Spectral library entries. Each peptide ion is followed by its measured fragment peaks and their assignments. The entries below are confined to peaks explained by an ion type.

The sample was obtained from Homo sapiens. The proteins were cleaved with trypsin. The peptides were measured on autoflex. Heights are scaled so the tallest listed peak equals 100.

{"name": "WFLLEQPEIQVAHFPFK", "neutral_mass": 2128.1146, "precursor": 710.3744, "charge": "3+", "peak_mz": [306.161,334.154,340.185,391.229,447.231,468.243,503.282,538.306,656.855,675.359,712.378,720.880,746.394,776.393,785.404,817.419,841.952,845.464,898.489,898.986,972.029,973.517,1043.527,1086.612,1312.707], "intensity": [63,34,19,72,29,16,34,22,75,28,80,19,87,12,42,34,55,83,83,100,23,92,26,15,66], "assignment": ["a2","b2","PEI internal","y3","b3","LEQP internal","FLLE internal","y4","y11^2+","y5","y12-NH3^2+","y12^2+","y6","y13-H2O^2+","y13^2+","b6","y14^2+","y7","y15^2+","y15^2+ iso1","y16^2+","y8","b8","y9","y11"]}
Confidence: very strong, 99%

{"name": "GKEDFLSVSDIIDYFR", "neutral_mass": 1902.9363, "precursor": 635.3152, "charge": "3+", "peak_mz": [300.640,305.159,311.139,389.165,430.196,485.249,514.751,577.260,600.274,644.332,673.328,690.352,713.360,759.368,777.376,876.442,941.481,1028.510,1061.484,1078.511,1163.586,1191.594,1196.591], "intensity": [10,5,5,7,4,16,6,15,79,5,4,15,100,12,14,5,6,28,4,21,4,12,4], "assignment": ["y4^2+","y2-NH3","YF internal","SVSD internal","b4","y3","y8^2+","b5","y4","b12-NH3^2+","b6-NH3","b6","y5","b7-H2O","b7","b8","y7","y8","b10-NH3","b10","a11","b11","y10-H2O"]}
Confidence: very strong, 99%

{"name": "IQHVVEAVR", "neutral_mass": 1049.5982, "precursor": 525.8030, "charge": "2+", "peak_mz": [242.151,328.197,345.222,365.190,379.205,405.235,460.751,461.247,465.240,478.274,573.333,654.390,672.400,689.359,706.384,792.433,809.457,920.491,937.517], "intensity": [8,7,10,7,21,58,27,11,7,11,90,4,100,11,4,12,98,11,9], "assignment": ["b2","y3-NH3","y3","QHV internal","b3","y7^2+","y8-NH3^2+","b4-NH3","HVVE internal","b4","y5","y6-H2O","y6","b6-NH3","b6","y7-NH3","y7","y8-NH3","y8"]}
Confidence: very strong, 99%